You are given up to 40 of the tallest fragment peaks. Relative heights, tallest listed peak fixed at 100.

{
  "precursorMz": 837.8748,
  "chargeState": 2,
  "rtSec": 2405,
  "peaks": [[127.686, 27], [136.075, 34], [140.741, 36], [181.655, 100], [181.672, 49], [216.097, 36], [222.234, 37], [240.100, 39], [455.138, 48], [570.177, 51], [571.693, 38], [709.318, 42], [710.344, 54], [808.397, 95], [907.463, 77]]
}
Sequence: LHDAASNVVGM(+15.99)SDQQS (tentative)
Fragment ions: 808.40 (b8), 907.46 (b9), 709.32 (b7), 216.10 (y2-H2O)

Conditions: The sample was prepared from Mycobacterium tuberculosis H37Rv. Enzyme used for proteolysis: trypsin. Recorded on Orbitrap Eclipse.